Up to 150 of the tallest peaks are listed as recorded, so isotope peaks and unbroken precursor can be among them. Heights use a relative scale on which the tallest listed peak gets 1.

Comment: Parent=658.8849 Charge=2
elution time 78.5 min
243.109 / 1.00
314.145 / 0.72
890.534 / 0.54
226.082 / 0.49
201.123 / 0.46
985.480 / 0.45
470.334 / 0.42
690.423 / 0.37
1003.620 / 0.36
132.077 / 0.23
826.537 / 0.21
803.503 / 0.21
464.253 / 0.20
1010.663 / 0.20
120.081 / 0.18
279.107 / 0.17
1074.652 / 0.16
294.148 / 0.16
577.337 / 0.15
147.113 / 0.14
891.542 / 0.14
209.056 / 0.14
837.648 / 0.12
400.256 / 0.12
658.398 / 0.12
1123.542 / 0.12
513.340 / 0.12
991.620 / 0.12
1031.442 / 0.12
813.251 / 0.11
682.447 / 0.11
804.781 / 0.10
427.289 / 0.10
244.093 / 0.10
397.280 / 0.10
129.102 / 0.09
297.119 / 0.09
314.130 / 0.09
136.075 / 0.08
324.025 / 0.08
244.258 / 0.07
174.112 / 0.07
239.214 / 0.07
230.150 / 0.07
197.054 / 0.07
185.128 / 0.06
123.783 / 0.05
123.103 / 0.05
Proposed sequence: NQALSLLLAVM(+15.99)K
Chance of being right: 99%
Modifications: oxidation on M11 | Monoisotopic mass: 1315.7534 Da | Precursor mass error: +1.4 ppm | Intensity explained: 66% | Backbone bonds with an ion: 9 of 11 | Order not shown by the fragments: N1-Q2, A9-V10
Annotated peaks: {"147.113": "y1", "294.148": "y2", "464.253": "y4", "577.337": "y5", "690.423": "y6", "803.503": "y7", "890.534": "y8", "1003.620": "y9", "1074.652": "y10", "243.109": "b2", "314.145": "b3", "129.102": "y1-H2O", "230.150": "y2-CH4SO", "400.256": "y4-CH4SO", "513.340": "y5-CH4SO", "826.537": "y8-CH4SO", "1010.663": "y10-CH4SO", "226.082": "b2-NH3", "297.119": "b3-NH3", "185.128": "AL internal", "201.123": "LS internal", "397.280": "LLAV internal", "427.289": "LSLL internal", "891.542": "y8 isotope"}

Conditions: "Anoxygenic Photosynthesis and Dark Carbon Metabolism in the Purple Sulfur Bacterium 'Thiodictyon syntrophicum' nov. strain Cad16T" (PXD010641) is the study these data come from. Sample species: Candidatus Thiodictyon syntrophicum str. Cad16. The sample: strain: Cad16T; genome: GCA_002813775.1; material: cells from in situ dialysis bag culture; medium: autotrophic Pfennig's medium II; setting: Lake Cadagno chemocline, in situ. Digestion of the proteins employed trypsin. The fragmentation method was HCD, and the measurements were made on Q Exactive.